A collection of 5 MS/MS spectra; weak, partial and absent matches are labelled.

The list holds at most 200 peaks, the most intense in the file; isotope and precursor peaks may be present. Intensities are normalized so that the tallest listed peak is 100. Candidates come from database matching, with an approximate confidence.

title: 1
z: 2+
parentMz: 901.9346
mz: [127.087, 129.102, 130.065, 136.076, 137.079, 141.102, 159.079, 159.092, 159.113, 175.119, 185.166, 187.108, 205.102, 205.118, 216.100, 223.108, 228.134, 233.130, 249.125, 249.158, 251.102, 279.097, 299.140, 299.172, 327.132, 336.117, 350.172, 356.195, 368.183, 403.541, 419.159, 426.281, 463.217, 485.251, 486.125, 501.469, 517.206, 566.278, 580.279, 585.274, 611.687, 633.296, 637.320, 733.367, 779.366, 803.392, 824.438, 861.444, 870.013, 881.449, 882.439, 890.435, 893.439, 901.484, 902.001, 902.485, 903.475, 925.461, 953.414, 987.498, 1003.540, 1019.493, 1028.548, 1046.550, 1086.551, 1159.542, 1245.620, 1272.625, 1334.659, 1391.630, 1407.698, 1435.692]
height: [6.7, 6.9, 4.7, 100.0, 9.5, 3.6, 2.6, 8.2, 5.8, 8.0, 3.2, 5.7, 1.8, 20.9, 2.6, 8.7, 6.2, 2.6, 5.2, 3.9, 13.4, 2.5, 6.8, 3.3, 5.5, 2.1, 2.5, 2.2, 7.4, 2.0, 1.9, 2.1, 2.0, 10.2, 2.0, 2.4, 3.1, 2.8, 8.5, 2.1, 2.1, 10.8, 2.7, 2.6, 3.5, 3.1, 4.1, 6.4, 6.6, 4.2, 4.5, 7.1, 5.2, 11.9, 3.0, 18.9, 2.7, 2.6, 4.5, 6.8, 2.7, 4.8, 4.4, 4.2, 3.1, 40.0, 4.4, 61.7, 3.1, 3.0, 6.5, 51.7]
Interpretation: TFVHPLEYD[Carbamidomethyl]LYYSV [75%]
Fragment matches: {"136.08": "immonium Y", "1272.63": "b10", "1435.69": "b11", "1159.54": "b9", "205.12": "y2", "251.10": "internal-YS", "485.25": "b4", "137.08": "immonium Y iso1", "223.11": "internal-YS-CO", "580.28": "b9²⁺", "368.18": "y3", "299.14": "internal-YY-CO", "987.50": "b8", "1407.70": "a11", "187.11": "y2-H2O", "327.13": "internal-YY", "249.13": "b2", "893.44": "p-NH3²⁺", "824.44": "b7", "350.17": "y3-H2O"}

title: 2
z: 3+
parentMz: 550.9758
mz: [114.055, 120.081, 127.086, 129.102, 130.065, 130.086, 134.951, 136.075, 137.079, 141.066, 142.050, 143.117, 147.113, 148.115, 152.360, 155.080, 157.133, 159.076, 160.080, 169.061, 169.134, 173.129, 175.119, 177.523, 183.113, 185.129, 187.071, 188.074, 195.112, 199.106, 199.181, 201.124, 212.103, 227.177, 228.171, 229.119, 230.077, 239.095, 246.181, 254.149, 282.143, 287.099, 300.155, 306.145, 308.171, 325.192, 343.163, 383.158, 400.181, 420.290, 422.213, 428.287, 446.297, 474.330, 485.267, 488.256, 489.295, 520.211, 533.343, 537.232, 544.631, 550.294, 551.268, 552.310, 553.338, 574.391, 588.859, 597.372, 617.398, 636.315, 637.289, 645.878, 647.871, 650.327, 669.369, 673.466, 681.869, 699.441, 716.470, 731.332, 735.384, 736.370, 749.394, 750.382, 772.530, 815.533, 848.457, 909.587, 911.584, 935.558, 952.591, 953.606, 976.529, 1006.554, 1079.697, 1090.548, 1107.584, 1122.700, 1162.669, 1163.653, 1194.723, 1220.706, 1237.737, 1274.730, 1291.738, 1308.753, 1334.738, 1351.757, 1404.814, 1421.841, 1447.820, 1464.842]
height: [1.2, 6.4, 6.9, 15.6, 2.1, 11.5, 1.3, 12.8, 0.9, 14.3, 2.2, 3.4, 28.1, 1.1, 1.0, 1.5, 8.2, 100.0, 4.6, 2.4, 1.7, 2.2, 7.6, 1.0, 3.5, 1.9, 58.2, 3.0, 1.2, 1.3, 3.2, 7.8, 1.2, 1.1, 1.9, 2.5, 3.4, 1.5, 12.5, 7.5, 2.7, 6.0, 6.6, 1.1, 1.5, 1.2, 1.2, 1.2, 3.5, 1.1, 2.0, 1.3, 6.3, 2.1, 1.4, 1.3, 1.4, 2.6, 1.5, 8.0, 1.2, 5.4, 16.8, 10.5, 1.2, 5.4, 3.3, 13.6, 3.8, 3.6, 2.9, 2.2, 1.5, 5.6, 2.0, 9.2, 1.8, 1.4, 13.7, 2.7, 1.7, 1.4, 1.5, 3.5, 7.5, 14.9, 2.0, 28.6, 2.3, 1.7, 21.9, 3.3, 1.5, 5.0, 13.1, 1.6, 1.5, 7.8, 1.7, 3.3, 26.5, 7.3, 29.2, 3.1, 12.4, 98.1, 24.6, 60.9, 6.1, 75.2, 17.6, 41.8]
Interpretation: DALDNGLHVVK[Carbamyl]SLVK [85%]
Fragment matches: {"159.08": "a2", "1351.76": "y12", "187.07": "b2", "1464.84": "y13", "147.11": "y1", "1334.74": "y12-NH3", "952.59": "y8", "1447.82": "y13-NH3", "129.10": "y1-H2O", "815.53": "y7", "716.47": "y6", "246.18": "y2", "130.09": "y1-NH3", "157.13": "internal-AL-CO", "201.12": "internal-SL", "1122.70": "y10", "300.16": "b3", "446.30": "y4", "287.10": "internal-DNG", "160.08": "a2 iso1", "617.40": "y5", "400.18": "internal-LDNG", "183.11": "internal-SL-H2O", "230.08": "internal-DN", "188.07": "b2 iso1", "282.14": "b3-H2O", "229.12": "internal-LD", "169.06": "b2-H2O", "173.13": "internal-SL-CO", "422.21": "internal-NGLH", "185.13": "internal-AL", "228.17": "y2-H2O", "935.56": "y8-NH3", "533.34": "y9²⁺", "308.17": "internal-GLH", "699.44": "y6-NH3", "428.29": "y4-H2O", "343.16": "internal-LDN", "553.34": "y10-NH3²⁺", "148.12": "y1 iso1"}

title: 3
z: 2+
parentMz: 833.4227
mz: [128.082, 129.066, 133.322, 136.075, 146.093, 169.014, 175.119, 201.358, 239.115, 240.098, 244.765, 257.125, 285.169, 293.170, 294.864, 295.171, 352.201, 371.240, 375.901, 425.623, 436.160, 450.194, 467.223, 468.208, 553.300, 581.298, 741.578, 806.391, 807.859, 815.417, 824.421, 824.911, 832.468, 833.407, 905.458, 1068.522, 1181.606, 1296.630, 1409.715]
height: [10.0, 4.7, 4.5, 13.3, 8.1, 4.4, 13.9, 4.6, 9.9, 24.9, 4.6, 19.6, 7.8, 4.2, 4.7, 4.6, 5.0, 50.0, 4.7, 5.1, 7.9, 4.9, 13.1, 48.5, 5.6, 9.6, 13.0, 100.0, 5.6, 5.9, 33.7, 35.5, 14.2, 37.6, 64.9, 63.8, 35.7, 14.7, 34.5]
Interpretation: QQLDLYVC[Trioxidation]QRPVR [85%]
Fragment matches: {"806.39": "y6", "905.46": "y7", "1068.52": "y8", "371.24": "y3", "468.21": "b4-NH3", "1181.61": "y9", "824.91": "p-NH3²⁺", "1409.72": "y11", "824.42": "p-H2O²⁺", "240.10": "b2-NH3", "257.13": "b2", "1296.63": "y10", "175.12": "y1", "136.08": "immonium Y", "467.22": "b4-H2O", "239.12": "b2-H2O", "581.30": "b5-NH3", "436.16": "internal-C[Trioxidation]QR", "352.20": "b3-H2O"}

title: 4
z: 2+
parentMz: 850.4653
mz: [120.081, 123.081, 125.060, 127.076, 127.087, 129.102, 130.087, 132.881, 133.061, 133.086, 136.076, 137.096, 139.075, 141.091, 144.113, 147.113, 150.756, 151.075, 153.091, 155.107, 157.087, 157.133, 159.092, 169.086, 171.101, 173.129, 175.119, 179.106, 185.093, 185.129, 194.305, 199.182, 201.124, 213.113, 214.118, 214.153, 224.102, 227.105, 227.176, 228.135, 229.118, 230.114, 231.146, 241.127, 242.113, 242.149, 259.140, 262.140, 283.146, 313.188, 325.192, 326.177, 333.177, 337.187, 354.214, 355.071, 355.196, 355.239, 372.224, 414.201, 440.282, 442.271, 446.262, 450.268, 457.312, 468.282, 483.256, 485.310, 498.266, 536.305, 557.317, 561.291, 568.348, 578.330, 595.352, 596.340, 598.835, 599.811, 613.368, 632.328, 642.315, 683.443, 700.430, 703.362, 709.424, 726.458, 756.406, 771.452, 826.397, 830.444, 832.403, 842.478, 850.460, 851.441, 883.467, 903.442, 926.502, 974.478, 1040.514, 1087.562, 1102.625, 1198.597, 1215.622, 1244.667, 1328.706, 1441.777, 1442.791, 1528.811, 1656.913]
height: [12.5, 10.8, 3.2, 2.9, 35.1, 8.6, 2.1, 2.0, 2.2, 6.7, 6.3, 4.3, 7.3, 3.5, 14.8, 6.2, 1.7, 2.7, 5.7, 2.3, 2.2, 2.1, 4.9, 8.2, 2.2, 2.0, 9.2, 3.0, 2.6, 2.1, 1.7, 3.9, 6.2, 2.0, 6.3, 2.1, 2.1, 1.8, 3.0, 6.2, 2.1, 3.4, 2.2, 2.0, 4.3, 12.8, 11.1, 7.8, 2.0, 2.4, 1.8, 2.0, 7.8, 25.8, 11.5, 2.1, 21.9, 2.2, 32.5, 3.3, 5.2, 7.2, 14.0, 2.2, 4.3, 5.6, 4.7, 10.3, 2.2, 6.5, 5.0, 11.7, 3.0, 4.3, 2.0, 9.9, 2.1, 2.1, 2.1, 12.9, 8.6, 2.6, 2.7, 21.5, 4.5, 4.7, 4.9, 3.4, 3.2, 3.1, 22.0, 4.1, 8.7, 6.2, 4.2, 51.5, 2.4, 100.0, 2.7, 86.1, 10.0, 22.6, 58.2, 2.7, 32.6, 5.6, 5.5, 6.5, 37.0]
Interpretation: K[Carbamyl]SLLQLAAEAADLADK [90%]
Fragment matches: {"974.48": "y10", "1087.56": "y11", "1215.62": "y12", "903.44": "y9", "1328.71": "y13", "372.22": "b3", "1198.60": "y12-NH3", "832.40": "y8", "355.20": "b3-NH3", "703.36": "y7", "144.11": "a1", "446.26": "y4", "632.33": "y6", "242.15": "internal-LQ", "561.29": "y5", "354.21": "b3-H2O", "259.14": "b2", "485.31": "b4", "596.34": "b5-NH3", "850.46": "p²⁺", "129.10": "y1-H2O", "333.18": "y3", "262.14": "y2", "1528.81": "y15", "147.11": "y1", "201.12": "internal-SL", "468.28": "b4-NH3", "756.41": "y15-NH3²⁺", "726.46": "b6", "709.42": "b6-NH3", "242.11": "b2-NH3", "457.31": "a4", "199.18": "internal-LL-CO", "227.18": "internal-LL", "313.19": "internal-QLA", "231.15": "a2", "613.37": "b5", "185.13": "internal-LA", "214.15": "internal-LQ-CO", "130.09": "y1-NH3", "157.13": "internal-LA-CO", "229.12": "internal-DL", "241.13": "b2-H2O", "173.13": "internal-SL-CO", "595.35": "b5-H2O"}

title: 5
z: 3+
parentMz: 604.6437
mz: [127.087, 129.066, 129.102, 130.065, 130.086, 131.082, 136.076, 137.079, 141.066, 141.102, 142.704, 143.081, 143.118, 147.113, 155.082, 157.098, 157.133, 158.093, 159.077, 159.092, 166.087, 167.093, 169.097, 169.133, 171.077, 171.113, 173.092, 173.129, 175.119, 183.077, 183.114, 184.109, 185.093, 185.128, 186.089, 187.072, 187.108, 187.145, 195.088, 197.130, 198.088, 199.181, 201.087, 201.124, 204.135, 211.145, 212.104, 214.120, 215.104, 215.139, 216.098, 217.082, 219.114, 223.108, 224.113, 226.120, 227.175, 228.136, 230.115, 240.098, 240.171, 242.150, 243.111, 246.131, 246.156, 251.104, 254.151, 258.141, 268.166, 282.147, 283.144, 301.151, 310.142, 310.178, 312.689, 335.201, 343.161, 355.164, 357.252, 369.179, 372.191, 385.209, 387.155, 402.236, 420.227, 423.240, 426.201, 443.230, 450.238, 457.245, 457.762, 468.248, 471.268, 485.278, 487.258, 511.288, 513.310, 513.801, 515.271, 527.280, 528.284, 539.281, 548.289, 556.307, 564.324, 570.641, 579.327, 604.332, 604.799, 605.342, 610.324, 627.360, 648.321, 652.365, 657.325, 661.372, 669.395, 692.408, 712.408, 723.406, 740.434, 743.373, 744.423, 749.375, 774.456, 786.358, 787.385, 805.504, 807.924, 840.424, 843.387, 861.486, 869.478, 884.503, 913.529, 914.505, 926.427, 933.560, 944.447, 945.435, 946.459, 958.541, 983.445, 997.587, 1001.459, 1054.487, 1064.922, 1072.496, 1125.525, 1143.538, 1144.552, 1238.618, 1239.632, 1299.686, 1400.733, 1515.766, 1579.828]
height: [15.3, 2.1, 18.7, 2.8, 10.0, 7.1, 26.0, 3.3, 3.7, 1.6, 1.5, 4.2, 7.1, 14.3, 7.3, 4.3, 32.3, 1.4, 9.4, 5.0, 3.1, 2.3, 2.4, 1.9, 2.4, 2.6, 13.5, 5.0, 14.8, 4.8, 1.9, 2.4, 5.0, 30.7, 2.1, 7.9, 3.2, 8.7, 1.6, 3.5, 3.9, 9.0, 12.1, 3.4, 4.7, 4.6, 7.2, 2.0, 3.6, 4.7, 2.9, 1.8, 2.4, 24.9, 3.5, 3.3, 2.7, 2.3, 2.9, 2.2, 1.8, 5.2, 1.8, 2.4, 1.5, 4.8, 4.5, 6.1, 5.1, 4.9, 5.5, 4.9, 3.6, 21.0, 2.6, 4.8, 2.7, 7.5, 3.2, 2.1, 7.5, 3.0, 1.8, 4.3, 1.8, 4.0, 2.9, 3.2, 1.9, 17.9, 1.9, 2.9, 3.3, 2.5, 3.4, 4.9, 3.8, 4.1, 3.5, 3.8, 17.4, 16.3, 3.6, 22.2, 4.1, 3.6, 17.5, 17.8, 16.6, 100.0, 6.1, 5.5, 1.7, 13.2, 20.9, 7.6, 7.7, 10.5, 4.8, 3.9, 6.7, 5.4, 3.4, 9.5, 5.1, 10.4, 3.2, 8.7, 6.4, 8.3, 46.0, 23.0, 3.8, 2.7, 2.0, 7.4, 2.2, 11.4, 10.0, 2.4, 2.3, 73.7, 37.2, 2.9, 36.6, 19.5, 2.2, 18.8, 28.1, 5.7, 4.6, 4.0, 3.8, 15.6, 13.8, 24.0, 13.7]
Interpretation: LAAEK[Carbamyl]LAAGTGEEAFYK [90%]
Fragment matches: {"843.39": "y7", "983.45": "y9-H2O", "1001.46": "y9", "157.13": "a2", "185.13": "b2", "1125.53": "y11-H2O", "136.08": "immonium Y", "556.31": "b5", "310.18": "y2", "657.33": "y5", "1054.49": "y10-H2O", "1072.50": "y10", "129.10": "y1-H2O", "457.25": "y3", "528.28": "y4", "539.28": "b5-NH3", "147.11": "y1", "173.09": "internal-AE-CO", "652.37": "b6-NH3", "201.09": "internal-AE", "786.36": "y6", "944.45": "y8", "130.09": "y1-NH3", "159.08": "internal-GT", "187.07": "internal-GE", "669.40": "b6", "372.19": "internal-AEK[Carbamyl]", "212.10": "internal-AGT-H2O", "131.08": "internal-GT-CO", "740.43": "b7", "1143.54": "y11", "743.37": "b15-NH3²⁺", "301.15": "internal-EK[Carbamyl]", "183.08": "internal-AE-H2O", "335.20": "b6²⁺", "143.08": "internal-AA", "1238.62": "y12-H2O", "723.41": "b7-NH3", "198.09": "internal-GTG-H2O", "141.07": "internal-GT-H2O", "137.08": "immonium Y iso1", "385.21": "b4", "230.12": "internal-AGT", "216.10": "internal-GTG", "485.28": "b10²⁺", "219.11": "internal-AF", "926.43": "y8-H2O", "129.07": "internal-AG", "387.16": "internal-GEEA"}

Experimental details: Derived from Pseudomonas aeruginosa BWHPSA046. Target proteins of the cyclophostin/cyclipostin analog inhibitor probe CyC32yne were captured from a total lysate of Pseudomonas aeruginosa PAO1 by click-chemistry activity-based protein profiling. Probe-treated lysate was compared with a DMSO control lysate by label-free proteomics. Protease used: trypsin. Instrument | Q Exactive Plus. Processing: isotope clusters collapsed and converted to charge 1; other peaks left as measured.